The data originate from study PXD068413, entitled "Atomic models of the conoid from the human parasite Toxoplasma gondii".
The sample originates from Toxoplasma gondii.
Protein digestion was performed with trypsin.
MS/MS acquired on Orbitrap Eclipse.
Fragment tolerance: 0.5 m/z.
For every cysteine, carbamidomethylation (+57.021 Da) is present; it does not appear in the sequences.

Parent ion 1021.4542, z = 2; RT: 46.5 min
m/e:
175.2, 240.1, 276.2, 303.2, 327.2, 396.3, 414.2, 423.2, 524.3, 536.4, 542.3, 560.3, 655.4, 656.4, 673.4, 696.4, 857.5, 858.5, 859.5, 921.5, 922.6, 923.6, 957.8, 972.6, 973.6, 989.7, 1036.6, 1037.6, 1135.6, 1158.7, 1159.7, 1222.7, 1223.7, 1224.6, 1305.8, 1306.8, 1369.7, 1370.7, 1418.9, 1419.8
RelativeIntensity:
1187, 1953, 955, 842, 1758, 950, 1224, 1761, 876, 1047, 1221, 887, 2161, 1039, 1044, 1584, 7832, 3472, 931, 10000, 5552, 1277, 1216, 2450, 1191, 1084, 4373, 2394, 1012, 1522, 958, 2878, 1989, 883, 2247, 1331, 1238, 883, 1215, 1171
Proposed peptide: EQSSQLM(+15.99)SVDPQCIM(+15.99)TR - confident, 99%
Formula: C80H136N24O32S3 | Calculated monoisotopic mass: 2040.8915 Da | Share of listed intensity explained: 59% | Bonds covered: 11 of 16 | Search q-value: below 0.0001 | Organism: Toxoplasma gondii | Observed mass: 2040.894 Da | Order not shown by the fragments: E1-Q5, P11-Q12
Ion assignments:
* 175.2 = y1
* 240.1 = b2-H2O
* 276.2 = y2
* 327.2 = b3-H2O
* 414.2 = b4-H2O
* 423.2 = y3
* 536.4 = y4
* 542.3 = b5-H2O
* 560.3 = b5
* 655.4 = b6-H2O
* 673.4 = b6
* 696.4 = y5
* 921.5 = y7
* 922.6 = y7 iso1
* 1036.6 = y8
* 1037.6 = y8 iso1
* 1135.6 = y9
* 1222.7 = y10
* 1223.7 = y10 iso1
* 1369.7 = y11
* 1370.7 = y11 iso1